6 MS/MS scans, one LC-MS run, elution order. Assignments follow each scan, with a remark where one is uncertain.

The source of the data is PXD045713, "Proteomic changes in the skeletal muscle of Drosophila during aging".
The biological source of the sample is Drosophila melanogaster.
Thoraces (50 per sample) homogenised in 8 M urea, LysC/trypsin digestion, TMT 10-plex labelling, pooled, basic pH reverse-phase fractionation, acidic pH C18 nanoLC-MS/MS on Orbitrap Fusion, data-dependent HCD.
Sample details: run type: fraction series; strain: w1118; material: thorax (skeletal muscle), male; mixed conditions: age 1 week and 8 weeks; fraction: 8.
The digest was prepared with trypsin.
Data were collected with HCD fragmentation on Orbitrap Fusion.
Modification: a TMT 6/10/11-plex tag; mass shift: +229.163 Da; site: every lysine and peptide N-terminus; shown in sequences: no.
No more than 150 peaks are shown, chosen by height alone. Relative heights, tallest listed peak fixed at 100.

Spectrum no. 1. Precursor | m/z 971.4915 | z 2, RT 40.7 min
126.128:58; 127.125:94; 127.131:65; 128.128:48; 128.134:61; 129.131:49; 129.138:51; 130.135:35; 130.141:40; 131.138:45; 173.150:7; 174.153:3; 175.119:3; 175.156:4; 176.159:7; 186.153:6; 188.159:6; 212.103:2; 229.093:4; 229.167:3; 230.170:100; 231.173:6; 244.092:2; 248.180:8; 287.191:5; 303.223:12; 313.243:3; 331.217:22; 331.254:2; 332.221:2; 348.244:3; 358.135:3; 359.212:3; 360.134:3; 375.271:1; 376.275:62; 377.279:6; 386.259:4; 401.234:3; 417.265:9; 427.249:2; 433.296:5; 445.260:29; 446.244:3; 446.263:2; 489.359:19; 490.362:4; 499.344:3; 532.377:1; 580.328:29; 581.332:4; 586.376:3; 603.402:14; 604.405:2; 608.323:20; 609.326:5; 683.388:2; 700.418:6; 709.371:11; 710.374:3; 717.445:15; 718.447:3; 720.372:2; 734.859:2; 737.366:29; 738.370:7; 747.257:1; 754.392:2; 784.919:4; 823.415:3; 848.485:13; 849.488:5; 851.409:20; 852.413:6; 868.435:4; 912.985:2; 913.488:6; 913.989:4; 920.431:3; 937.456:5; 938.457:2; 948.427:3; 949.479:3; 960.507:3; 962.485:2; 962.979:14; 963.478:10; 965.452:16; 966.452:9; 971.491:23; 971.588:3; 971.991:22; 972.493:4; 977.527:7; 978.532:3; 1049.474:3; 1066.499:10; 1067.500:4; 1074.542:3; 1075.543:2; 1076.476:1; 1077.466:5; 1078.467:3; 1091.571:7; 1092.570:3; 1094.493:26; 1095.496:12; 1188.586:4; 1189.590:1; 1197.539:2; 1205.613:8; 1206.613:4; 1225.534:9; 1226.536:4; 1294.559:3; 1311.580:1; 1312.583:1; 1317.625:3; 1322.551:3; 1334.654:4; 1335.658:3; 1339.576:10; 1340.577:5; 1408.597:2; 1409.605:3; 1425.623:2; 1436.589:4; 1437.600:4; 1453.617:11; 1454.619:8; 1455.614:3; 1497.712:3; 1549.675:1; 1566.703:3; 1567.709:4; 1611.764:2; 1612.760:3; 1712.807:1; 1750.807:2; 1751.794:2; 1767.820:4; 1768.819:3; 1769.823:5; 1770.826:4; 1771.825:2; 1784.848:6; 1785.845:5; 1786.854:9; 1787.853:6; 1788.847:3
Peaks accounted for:
| m/z | ion |
|---|---|
| 376.275 | y1 +K |
| 848.485 | y5 |
| 1205.613 | y8 +DNQ |
| 1334.654 | y9 +E |
| 1497.712 | y10 +Y |
| 1611.764 | y11 +N |
| 331.217 | b1 +T |
| 445.260 | b2 +N |
| 608.323 | b3 +Y |
| 737.366 | b4 +E |
| 1094.493 | b7 +DNQ |
| 1566.703 | b11 |
| 1188.586 | y8-NH3 |
| 1317.625 | y9-NH3 |
| 427.249 | b2-H2O |
| 948.427 | b6-H2O |
| 1076.476 | b7-H2O |
| 1077.466 | b7-NH3 |
| 1549.675 | b11-NH3 |
| 303.223 | a1 |
| 417.265 | a2 |
| 580.328 | a3 |
| 709.371 | a4 |
| 1066.499 | a7 |
| 962.485 | parent-H2O^2 |
| 962.979 | parent-NH3^2 |
| 971.491 | parent^2 |
| 358.135 | internal DNQ |
| 230.170 | intact tag |
| 126.128 | tag reporter |
| 127.125 | tag reporter |
| 127.131 | tag reporter |
| 128.128 | tag reporter |
| 128.134 | tag reporter |
| 129.131 | tag reporter |
| 129.138 | tag reporter |
| 130.135 | tag reporter |
| 130.141 | tag reporter |
| 131.138 | tag reporter |
| 231.173 | intact tag iso1 |
| 332.221 | b1 iso1 |
| 377.279 | y1 iso1 |
| 446.263 | b2 iso1 |
| 581.332 | a3 iso1 |
| 609.326 | b3 iso1 |
| 710.374 | a4 iso1 |
| 738.370 | b4 iso1 |
| 849.488 | y5 iso1 |
| 963.478 | parent-NH3^2 iso1 |
| 971.991 | parent^2 iso1 |
| 972.493 | parent^2 iso2 |
| 1067.500 | a7 iso1 |
| 1078.467 | b7-NH3 iso1 |
| 1095.496 | b7 iso1 |
| 1189.590 | y8-NH3 iso1 |
| 1206.613 | y8 iso1 |
| 1335.658 | y9 iso1 |
| 1567.709 | b11 iso1 |
| 1612.760 | y11 iso1 |
Best hit: TNYEDNQNINMK
Confidence: about even
Next best: TNEYDNQNINMK, less likely; TNEYNDQNINMK, less likely
These differ by one swap of neighbours.

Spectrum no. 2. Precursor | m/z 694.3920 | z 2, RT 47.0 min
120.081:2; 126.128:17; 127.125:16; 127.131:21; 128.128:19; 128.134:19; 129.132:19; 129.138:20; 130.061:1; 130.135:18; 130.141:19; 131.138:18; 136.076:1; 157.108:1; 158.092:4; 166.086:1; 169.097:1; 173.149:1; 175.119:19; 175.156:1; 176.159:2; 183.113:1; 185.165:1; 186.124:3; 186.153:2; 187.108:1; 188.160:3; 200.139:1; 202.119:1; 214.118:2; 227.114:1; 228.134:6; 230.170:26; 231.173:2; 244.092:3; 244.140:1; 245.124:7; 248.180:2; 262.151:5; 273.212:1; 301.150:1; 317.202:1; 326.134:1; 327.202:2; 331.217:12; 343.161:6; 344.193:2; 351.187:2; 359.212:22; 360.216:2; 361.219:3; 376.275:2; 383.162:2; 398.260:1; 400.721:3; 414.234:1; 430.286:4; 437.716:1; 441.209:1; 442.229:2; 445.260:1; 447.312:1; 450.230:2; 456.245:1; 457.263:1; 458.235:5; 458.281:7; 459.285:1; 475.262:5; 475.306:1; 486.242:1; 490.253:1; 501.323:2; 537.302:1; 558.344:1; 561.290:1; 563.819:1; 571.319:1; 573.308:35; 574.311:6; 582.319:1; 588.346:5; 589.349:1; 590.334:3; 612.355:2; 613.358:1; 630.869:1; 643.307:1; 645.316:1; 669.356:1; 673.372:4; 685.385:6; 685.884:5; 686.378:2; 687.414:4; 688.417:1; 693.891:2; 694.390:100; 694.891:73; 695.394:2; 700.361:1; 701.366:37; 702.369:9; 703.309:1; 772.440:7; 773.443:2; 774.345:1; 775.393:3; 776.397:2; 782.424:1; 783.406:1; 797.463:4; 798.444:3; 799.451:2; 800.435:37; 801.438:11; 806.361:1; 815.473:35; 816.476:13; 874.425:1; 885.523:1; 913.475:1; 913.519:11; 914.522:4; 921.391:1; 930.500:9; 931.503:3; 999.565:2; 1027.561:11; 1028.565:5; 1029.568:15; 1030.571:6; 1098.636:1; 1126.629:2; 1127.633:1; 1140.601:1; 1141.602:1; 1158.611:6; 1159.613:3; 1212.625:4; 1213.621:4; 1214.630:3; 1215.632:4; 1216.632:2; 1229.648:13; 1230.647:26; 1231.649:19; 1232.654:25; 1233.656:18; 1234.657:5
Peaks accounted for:
| m/z | ion |
|---|---|
| 175.119 | y1 +R |
| 262.151 | y2 +S |
| 361.219 | y3 +V |
| 475.262 | y4 +N |
| 588.346 | y5 +I |
| 687.414 | y6 +V |
| 815.473 | y7 +Q |
| 930.500 | y8 +D |
| 1029.568 | y9 +V |
| 359.212 | b1 +E |
| 458.281 | b2 +V |
| 573.308 | b3 +D |
| 701.366 | b4 +Q |
| 800.435 | b5 +V |
| 913.519 | b6 +I |
| 1027.561 | b7 +N |
| 1126.629 | b8 +V |
| 157.108 | y1-H2O |
| 158.092 | y1-NH3 |
| 244.140 | y2-H2O |
| 245.124 | y2-NH3 |
| 344.193 | y3-NH3 |
| 458.235 | y4-NH3 |
| 571.319 | y5-NH3 |
| 797.463 | y7-H2O |
| 798.444 | y7-NH3 |
| 913.475 | y8-NH3 |
| 782.424 | b5-H2O |
| 783.406 | b5-NH3 |
| 331.217 | a1 |
| 430.286 | a2 |
| 673.372 | a4 |
| 772.440 | a5 |
| 885.523 | a6 |
| 999.565 | a7 |
| 1098.636 | a8 |
| 685.385 | parent-H2O^2 |
| 694.390 | parent^2 |
| 169.097 | internal VS-H2O |
| 186.124 | internal NV-CO |
| 187.108 | internal VS |
| 200.139 | internal QV-CO |
| 214.118 | internal NV |
| 228.134 | internal QV |
| 244.092 | internal DQ |
| 301.150 | internal NVS |
| 327.202 | internal VIN |
| 343.161 | internal VDQ |
| 414.234 | internal INVS |
| 442.229 | internal VDQV |
| 456.245 | internal DQVI |
| 230.170 | intact tag |
| 126.128 | tag reporter |
| 127.125 | tag reporter |
| 127.131 | tag reporter |
| 128.128 | tag reporter |
| 128.134 | tag reporter |
| 129.132 | tag reporter |
| 129.138 | tag reporter |
| 130.135 | tag reporter |
| 130.141 | tag reporter |
| 131.138 | tag reporter |
| 231.173 | intact tag iso1 |
| 360.216 | b1 iso1 |
| 459.285 | b2 iso1 |
| 574.311 | b3 iso1 |
| 589.349 | y5 iso1 |
| 685.884 | parent-H2O^2 iso1 |
| 688.417 | y6 iso1 |
| 694.891 | parent^2 iso1 |
| 695.394 | parent^2 iso2 |
| 702.369 | b4 iso1 |
| 773.443 | a5 iso1 |
| 799.451 | y7-NH3 iso1 |
| 801.438 | b5 iso1 |
| 816.476 | y7 iso1 |
| 914.522 | b6 iso1 |
| 931.503 | y8 iso1 |
| 1028.565 | b7 iso1 |
| 1030.571 | y9 iso1 |
| 1127.633 | b8 iso1 |
Best hit: EVDQVINVSR
Confidence: almost certain
PTMs: only the fixed ones
Backbone bonds with an ion: 9 of 9
Organism: Drosophila melanogaster

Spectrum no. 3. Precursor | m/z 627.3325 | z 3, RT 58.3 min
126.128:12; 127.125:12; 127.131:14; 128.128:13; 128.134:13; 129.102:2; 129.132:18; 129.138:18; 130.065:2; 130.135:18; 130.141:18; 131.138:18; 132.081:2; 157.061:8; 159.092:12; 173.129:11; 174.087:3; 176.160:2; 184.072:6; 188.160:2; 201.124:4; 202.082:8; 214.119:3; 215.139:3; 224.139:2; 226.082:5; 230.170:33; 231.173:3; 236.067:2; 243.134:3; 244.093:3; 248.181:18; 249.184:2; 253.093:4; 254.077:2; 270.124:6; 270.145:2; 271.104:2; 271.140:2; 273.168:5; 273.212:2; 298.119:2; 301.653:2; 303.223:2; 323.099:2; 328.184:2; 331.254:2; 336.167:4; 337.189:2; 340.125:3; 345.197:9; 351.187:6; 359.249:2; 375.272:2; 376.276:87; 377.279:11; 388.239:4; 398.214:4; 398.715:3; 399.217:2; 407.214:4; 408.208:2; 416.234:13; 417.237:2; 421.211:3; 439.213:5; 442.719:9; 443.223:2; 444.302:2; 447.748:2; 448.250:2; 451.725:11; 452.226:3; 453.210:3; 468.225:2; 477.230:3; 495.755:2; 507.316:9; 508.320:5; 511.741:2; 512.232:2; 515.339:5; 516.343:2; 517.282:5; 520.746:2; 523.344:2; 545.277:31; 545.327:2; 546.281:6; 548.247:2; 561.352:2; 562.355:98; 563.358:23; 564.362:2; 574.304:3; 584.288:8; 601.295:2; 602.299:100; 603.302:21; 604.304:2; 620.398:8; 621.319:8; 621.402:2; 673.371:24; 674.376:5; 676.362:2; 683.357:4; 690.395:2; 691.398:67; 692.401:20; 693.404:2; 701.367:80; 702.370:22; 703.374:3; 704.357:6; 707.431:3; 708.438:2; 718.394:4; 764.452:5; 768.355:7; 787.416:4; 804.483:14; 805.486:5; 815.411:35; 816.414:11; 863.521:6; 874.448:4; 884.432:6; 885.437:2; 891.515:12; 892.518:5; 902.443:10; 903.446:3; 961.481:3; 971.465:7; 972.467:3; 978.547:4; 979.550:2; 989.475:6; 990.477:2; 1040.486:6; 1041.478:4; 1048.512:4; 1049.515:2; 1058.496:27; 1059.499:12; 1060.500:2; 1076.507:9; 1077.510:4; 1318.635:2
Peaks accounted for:
| m/z | ion |
|---|---|
| 376.276 | y1 +K |
| 562.355 | y2 +W |
| 691.398 | y3 +E |
| 804.483 | y4 +I |
| 891.515 | y5 +S |
| 978.547 | y6 +S |
| 345.197 | b1 +D |
| 416.234 | b2 +A |
| 545.277 | b3 +E |
| 602.299 | b4 +G |
| 701.367 | b5 +V |
| 815.411 | b6 +N |
| 902.443 | b7 +S |
| 989.475 | b8 +S |
| 1076.507 | b9 +S |
| 1318.635 | b11 +IE |
| 359.249 | y1-NH3 |
| 545.327 | y2-NH3 |
| 273.168 | y2-NH3^2 |
| 584.288 | b4-H2O |
| 683.357 | b5-H2O |
| 884.432 | b7-H2O |
| 971.465 | b8-H2O |
| 1058.496 | b9-H2O |
| 388.239 | a2 |
| 517.282 | a3 |
| 574.304 | a4 |
| 673.371 | a5 |
| 787.416 | a6 |
| 874.448 | a7 |
| 961.481 | a8 |
| 1048.512 | a9 |
| 173.129 | internal SI-CO |
| 174.087 | internal NS-CO |
| 184.072 | internal NS-H2O |
| 201.124 | internal SI |
| 202.082 | internal NS |
| 214.119 | internal VN |
| 215.139 | internal IE-CO |
| 243.134 | internal IE |
| 271.140 | internal GVN |
| 159.092 | imm. W |
| 230.170 | intact tag |
| 126.128 | tag reporter |
| 127.125 | tag reporter |
| 127.131 | tag reporter |
| 128.128 | tag reporter |
| 128.134 | tag reporter |
| 129.132 | tag reporter |
| 129.138 | tag reporter |
| 130.135 | tag reporter |
| 130.141 | tag reporter |
| 131.138 | tag reporter |
| 231.173 | intact tag iso1 |
| 377.279 | y1 iso1 |
| 417.237 | b2 iso1 |
| 546.281 | b3 iso1 |
| 563.358 | y2 iso1 |
| 564.362 | y2 iso2 |
| 603.302 | b4 iso1 |
| 604.304 | b4 iso2 |
| 674.376 | a5 iso1 |
| 692.401 | y3 iso1 |
| 693.404 | y3 iso2 |
| 702.370 | b5 iso1 |
| 703.374 | b5 iso2 |
| 805.486 | y4 iso1 |
| 816.414 | b6 iso1 |
| 885.437 | b7-H2O iso1 |
| 892.518 | y5 iso1 |
| 903.446 | b7 iso1 |
| 972.467 | b8-H2O iso1 |
| 979.550 | y6 iso1 |
| 990.477 | b8 iso1 |
| 1049.515 | a9 iso1 |
| 1059.499 | b9-H2O iso1 |
| 1060.500 | b9-H2O iso2 |
| 1077.510 | b9 iso1 |
Best hit: DAEGVNSSSIEWK
Confidence: almost certain
PTMs: only the fixed ones
Backbone bonds with an ion: 12 of 12
Organism: Drosophila melanogaster
Another precursor seems to contribute: YNNM[Oxidation]HIVGSPFK, charge 3, m/z 627.68; its peaks: y2 523.344, y3 620.398, b3 621.319, y4 707.431, y5 764.452, b4 768.355, y6 863.521

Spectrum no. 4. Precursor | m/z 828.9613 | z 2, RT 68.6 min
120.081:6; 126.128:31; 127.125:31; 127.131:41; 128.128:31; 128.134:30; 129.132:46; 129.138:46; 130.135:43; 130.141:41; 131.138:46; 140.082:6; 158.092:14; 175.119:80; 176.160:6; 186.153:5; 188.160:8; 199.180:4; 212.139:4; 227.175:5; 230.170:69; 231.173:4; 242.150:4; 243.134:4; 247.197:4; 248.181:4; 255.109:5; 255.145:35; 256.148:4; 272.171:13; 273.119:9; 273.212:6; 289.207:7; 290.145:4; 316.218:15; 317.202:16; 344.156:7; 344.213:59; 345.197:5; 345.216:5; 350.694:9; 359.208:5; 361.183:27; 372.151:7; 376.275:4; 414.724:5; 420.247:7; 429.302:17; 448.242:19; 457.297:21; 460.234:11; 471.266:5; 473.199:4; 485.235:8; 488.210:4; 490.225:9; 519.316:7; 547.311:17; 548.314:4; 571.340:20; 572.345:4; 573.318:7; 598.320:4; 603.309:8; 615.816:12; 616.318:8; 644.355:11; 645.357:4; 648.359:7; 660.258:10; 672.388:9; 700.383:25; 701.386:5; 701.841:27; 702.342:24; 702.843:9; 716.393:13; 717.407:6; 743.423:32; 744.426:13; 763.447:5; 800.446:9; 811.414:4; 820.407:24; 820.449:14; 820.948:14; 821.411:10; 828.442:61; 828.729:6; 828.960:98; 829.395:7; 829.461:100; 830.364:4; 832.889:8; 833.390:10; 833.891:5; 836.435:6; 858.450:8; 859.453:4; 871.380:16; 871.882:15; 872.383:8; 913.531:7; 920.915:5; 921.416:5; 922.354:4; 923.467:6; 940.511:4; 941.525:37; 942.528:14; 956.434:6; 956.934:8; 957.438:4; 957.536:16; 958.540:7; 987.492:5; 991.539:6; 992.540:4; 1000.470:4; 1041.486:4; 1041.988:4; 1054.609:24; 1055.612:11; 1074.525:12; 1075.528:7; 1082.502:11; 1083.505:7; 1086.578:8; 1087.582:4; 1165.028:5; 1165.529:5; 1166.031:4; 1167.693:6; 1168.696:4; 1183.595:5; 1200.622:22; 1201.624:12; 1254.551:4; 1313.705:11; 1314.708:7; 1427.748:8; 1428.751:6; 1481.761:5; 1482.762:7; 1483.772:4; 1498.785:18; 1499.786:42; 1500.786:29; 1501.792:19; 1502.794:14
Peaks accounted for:
| m/z | ion |
|---|---|
| 175.119 | y1 +R |
| 290.145 | y2 +D |
| 361.183 | y3 +A |
| 490.225 | y4 +E |
| 603.309 | y5 +I |
| 716.393 | y6 +L |
| 957.536 | y8 +QI |
| 1086.578 | y9 +E |
| 1200.622 | y10 +N |
| 1313.705 | y11 +I |
| 344.213 | b1 +N |
| 457.297 | b2 +I |
| 571.340 | b3 +N |
| 700.383 | b4 +E |
| 941.525 | b6 +QI |
| 1054.609 | b7 +L |
| 1167.693 | b8 +I |
| 158.092 | y1-NH3 |
| 273.119 | y2-NH3 |
| 344.156 | y3-NH3 |
| 473.199 | y4-NH3 |
| 940.511 | y8-NH3 |
| 1183.595 | y10-NH3 |
| 811.414 | b5-NH3 |
| 316.218 | a1 |
| 429.302 | a2 |
| 672.388 | a4 |
| 913.531 | a6 |
| 820.449 | parent-NH3^2 |
| 828.960 | parent^2 |
| 199.180 | internal IL-CO |
| 227.175 | internal IL |
| 242.150 | internal QI |
| 243.134 | internal IE |
| 372.151 | internal NEQ |
| 485.235 | internal INEQ |
| 230.170 | intact tag |
| 126.128 | tag reporter |
| 127.125 | tag reporter |
| 127.131 | tag reporter |
| 128.128 | tag reporter |
| 128.134 | tag reporter |
| 129.132 | tag reporter |
| 129.138 | tag reporter |
| 130.135 | tag reporter |
| 130.141 | tag reporter |
| 131.138 | tag reporter |
| 231.173 | intact tag iso1 |
| 345.216 | b1 iso1 |
| 572.345 | b3 iso1 |
| 701.386 | b4 iso1 |
| 820.948 | parent-NH3^2 iso1 |
| 829.461 | parent^2 iso1 |
| 942.528 | b6 iso1 |
| 958.540 | y8 iso1 |
| 1055.612 | b7 iso1 |
| 1087.582 | y9 iso1 |
| 1168.696 | b8 iso1 |
| 1201.624 | y10 iso1 |
| 1314.708 | y11 iso1 |
Best hit: NINEQILIEADR
Confidence: almost certain
PTMs: only the fixed ones
Backbone bonds with an ion: 10 of 11
Organism: Drosophila melanogaster

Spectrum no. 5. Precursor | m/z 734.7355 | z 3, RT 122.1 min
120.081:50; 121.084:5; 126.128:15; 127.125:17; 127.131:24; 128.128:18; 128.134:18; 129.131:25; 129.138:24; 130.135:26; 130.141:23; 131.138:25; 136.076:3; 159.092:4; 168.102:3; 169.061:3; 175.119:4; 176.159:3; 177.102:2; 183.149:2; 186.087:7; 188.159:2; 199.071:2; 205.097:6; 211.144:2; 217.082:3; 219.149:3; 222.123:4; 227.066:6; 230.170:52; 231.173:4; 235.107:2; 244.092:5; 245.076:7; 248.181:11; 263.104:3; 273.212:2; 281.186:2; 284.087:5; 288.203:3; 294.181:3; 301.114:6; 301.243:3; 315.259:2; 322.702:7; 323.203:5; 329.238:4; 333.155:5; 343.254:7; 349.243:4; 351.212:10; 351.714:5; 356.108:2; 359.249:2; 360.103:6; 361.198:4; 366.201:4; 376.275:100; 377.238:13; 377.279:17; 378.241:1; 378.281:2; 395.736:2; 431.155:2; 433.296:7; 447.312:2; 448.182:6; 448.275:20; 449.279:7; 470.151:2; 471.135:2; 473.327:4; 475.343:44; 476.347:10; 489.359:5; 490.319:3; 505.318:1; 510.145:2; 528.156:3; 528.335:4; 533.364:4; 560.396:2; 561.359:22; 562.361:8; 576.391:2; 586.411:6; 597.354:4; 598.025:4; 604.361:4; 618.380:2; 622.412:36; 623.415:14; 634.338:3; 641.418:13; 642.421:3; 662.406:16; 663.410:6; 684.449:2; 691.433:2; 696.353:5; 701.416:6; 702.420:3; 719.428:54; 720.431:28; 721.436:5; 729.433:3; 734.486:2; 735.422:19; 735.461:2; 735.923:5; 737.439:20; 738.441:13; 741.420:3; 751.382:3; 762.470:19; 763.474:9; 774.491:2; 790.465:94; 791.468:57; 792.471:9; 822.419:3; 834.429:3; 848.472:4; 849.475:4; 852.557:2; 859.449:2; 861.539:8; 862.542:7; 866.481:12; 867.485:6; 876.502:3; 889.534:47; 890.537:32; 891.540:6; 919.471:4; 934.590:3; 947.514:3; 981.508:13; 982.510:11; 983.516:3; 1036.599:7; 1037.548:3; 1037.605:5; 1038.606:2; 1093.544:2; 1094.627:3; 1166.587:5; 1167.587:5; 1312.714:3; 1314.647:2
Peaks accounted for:
| m/z | ion |
|---|---|
| 376.275 | y1 +K |
| 475.343 | y2 +V |
| 622.412 | y3 +F |
| 737.439 | y4 +D |
| 866.481 | y5 +E |
| 981.508 | y6 +D |
| 1166.587 | y8 +GQ |
| 377.238 | b1 +F |
| 448.275 | b2 +A |
| 561.359 | b3 +L |
| 662.406 | b4 +T |
| 719.428 | b5 +G |
| 790.465 | b6 +A |
| 889.534 | b7 +V |
| 1036.599 | b8 +F |
| 359.249 | y1-NH3 |
| 848.472 | y5-H2O |
| 701.416 | b5-H2O |
| 349.243 | a1 |
| 533.364 | a3 |
| 691.433 | a5 |
| 762.470 | a6 |
| 861.539 | a7 |
| 177.102 | internal FG-CO |
| 186.087 | internal GQ |
| 205.097 | internal FG |
| 217.082 | internal DE-CO |
| 227.066 | internal DE-H2O |
| 235.107 | internal DF-CO |
| 244.092 | internal QD |
| 245.076 | internal DE |
| 263.104 | internal DF |
| 301.114 | internal GQD |
| 333.155 | internal FGQ |
| 360.103 | internal DED |
| 448.182 | internal FGQD |
| 120.081 | imm. F |
| 230.170 | intact tag |
| 126.128 | tag reporter |
| 127.125 | tag reporter |
| 127.131 | tag reporter |
| 128.128 | tag reporter |
| 128.134 | tag reporter |
| 129.131 | tag reporter |
| 129.138 | tag reporter |
| 130.135 | tag reporter |
| 130.141 | tag reporter |
| 131.138 | tag reporter |
| 121.084 | imm. F iso1 |
| 231.173 | intact tag iso1 |
| 377.279 | y1 iso1 |
| 378.241 | b1 iso1 |
| 378.281 | y1 iso2 |
| 449.279 | b2 iso1 |
| 476.347 | y2 iso1 |
| 562.361 | b3 iso1 |
| 623.415 | y3 iso1 |
| 663.410 | b4 iso1 |
| 702.420 | b5-H2O iso1 |
| 720.431 | b5 iso1 |
| 721.436 | b5 iso2 |
| 738.441 | y4 iso1 |
| 763.474 | a6 iso1 |
| 791.468 | b6 iso1 |
| 792.471 | b6 iso2 |
| 849.475 | y5-H2O iso1 |
| 862.542 | a7 iso1 |
| 867.485 | y5 iso1 |
| 890.537 | b7 iso1 |
| 891.540 | b7 iso2 |
| 982.510 | y6 iso1 |
| 983.516 | y6 iso2 |
| 1037.605 | b8 iso1 |
| 1038.606 | b8 iso2 |
| 1167.587 | y8 iso1 |
Best hit: FALTGAVFGQDEDFVK
Confidence: almost certain
PTMs: only the fixed ones
Backbone bonds with an ion: 14 of 15
Organism: Drosophila melanogaster

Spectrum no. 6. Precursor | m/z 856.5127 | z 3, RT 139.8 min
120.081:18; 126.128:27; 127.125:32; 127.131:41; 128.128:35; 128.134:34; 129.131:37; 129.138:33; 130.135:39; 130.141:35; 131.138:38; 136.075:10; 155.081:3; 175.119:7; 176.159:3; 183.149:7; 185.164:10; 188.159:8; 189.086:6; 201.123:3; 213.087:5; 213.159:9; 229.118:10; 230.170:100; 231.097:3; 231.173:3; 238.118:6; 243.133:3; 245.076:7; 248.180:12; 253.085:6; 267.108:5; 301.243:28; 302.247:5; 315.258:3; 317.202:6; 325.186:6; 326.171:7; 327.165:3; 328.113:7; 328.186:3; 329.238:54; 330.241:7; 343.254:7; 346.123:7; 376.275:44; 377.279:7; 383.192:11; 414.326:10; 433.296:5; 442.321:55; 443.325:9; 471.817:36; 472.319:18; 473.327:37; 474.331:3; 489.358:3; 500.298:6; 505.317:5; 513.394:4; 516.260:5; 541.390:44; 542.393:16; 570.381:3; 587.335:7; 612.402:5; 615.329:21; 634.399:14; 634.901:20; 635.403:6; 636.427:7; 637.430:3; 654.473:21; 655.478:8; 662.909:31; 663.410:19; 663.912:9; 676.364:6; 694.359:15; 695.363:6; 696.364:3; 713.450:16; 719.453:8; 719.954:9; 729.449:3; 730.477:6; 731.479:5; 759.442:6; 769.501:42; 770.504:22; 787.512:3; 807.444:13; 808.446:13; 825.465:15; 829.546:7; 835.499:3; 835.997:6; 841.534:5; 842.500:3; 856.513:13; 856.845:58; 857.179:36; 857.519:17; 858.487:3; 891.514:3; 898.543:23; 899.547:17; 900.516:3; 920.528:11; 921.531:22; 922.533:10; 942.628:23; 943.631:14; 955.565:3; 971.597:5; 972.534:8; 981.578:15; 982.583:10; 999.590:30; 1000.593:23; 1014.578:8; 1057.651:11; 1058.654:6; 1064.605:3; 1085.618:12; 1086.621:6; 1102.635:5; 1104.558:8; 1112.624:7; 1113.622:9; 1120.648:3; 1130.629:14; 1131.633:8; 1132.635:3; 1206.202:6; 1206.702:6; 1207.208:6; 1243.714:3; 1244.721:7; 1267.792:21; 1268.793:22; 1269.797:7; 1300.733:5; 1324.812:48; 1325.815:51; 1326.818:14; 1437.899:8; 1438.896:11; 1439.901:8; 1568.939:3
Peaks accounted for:
| m/z | ion |
|---|---|
| 376.275 | y1 +K |
| 473.327 | y2 +P |
| 730.477 | y4 +TR |
| 829.546 | y5 +V |
| 942.628 | y6 +L |
| 471.817 | y6^2 |
| 1057.651 | y7 +D |
| 1267.792 | y9 +PL |
| 634.399 | y9^2 |
| 1324.812 | y10 +G |
| 662.909 | y10^2 |
| 1437.899 | y11 +I |
| 719.453 | y11^2 |
| 1568.939 | y12 +M |
| 835.499 | y13^2 +T |
| 329.238 | b1 +V |
| 442.321 | b2 +I |
| 541.390 | b3 +V |
| 654.473 | b4 +L |
| 769.501 | b5 +D |
| 898.543 | b6 +E |
| 999.590 | b7 +T |
| 1130.629 | b8 +M |
| 1243.714 | b9 +I |
| 1300.733 | b10 +G |
| 612.402 | y3-NH3 |
| 713.450 | y4-NH3 |
| 981.578 | b7-H2O |
| 1112.624 | b8-H2O |
| 301.243 | a1 |
| 414.326 | a2 |
| 513.394 | a3 |
| 971.597 | a7 |
| 1102.635 | a8 |
| 856.513 | parent^3 |
| 155.081 | internal GP |
| 185.164 | internal IV-CO |
| 201.123 | internal VT |
| 213.087 | internal ET-H2O |
| 213.159 | internal IV |
| 229.118 | internal LD |
| 231.097 | internal ET |
| 245.076 | internal DE |
| 326.171 | internal PLD |
| 328.113 | internal DET-H2O |
| 328.186 | internal VLD |
| 346.123 | internal DET |
| 383.192 | internal GPLD |
| 230.170 | intact tag |
| 126.128 | tag reporter |
| 127.125 | tag reporter |
| 127.131 | tag reporter |
| 128.128 | tag reporter |
| 128.134 | tag reporter |
| 129.131 | tag reporter |
| 129.138 | tag reporter |
| 130.135 | tag reporter |
| 130.141 | tag reporter |
| 131.138 | tag reporter |
| 231.173 | intact tag iso1 |
| 302.247 | a1 iso1 |
| 330.241 | b1 iso1 |
| 377.279 | y1 iso1 |
| 443.325 | b2 iso1 |
| 472.319 | y6^2 iso1 |
| 474.331 | y2 iso1 |
| 542.393 | b3 iso1 |
| 634.901 | y9^2 iso1 |
| 635.403 | y9^2 iso2 |
| 655.478 | b4 iso1 |
| 663.410 | y10^2 iso1 |
| 663.912 | y10^2 iso2 |
| 719.954 | y11^2 iso1 |
| 731.479 | y4 iso1 |
| 770.504 | b5 iso1 |
| 835.997 | y13^2 iso1 |
| 899.547 | b6 iso1 |
| 943.631 | y6 iso1 |
| 982.583 | b7-H2O iso1 |
| 1000.593 | b7 iso1 |
| 1058.654 | y7 iso1 |
| 1113.622 | b8-H2O iso1 |
| 1131.633 | b8 iso1 |
| 1132.635 | b8 iso2 |
| 1268.793 | y9 iso1 |
| 1269.797 | y9 iso2 |
| 1325.815 | y10 iso1 |
| 1326.818 | y10 iso2 |
| 1438.896 | y11 iso1 |
| 1439.901 | y11 iso2 |
Best hit: VIVLDETMIGPLDLVTRPK
Confidence: almost certain
PTMs: only the fixed ones
Backbone bonds with an ion: 16 of 18
Organism: Drosophila melanogaster